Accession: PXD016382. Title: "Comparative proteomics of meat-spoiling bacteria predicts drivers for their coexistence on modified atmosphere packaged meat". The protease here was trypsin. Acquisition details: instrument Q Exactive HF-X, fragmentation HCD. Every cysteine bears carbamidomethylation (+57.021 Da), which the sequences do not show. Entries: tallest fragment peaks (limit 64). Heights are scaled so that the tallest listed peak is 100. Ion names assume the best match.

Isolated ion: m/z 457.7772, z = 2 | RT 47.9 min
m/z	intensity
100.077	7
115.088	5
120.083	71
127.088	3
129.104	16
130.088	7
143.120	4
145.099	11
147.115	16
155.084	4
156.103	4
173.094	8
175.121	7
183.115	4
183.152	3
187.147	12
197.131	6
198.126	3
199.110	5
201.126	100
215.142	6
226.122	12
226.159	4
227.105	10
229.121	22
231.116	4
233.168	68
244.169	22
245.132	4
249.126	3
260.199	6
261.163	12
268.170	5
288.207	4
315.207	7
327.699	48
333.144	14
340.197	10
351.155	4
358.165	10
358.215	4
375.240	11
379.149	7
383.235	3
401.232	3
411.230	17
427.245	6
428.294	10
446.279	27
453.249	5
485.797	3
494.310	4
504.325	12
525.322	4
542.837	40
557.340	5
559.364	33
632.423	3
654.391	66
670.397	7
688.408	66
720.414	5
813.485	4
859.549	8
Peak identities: 147.115 = y1 +K, 244.169 = y2 +P, 315.207 = y3 +A, 428.294 = y4 +L, 557.340 = y5 +E, 654.391 = y6 +P, 327.699 = y6^2, 401.232 = y7^2 +F, 261.163 = b2 +LF, 358.215 = b3 +P, 129.104 = y1-H2O, 130.088 = y1-NH3, 226.159 = y2-H2O, 233.168 = a2, 411.230 = internal-PELA, 120.083 = imm(F)
Candidates, best first: {"LFPELAPK": "99%"}
Backbone bonds with an ion: 7 of 7; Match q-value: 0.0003; Precursor neutral mass: 913.540 Da; Residues the ladder does not order: none
Likely interfering peptide: DIELASLR, charge 2, m/z 458.76; its peaks: 175.121 = y1, 229.121 = b2, 288.207 = y2, 358.165 = b3, 375.240 = y3, 446.279 = y4, 559.364 = y5, 688.408 = y6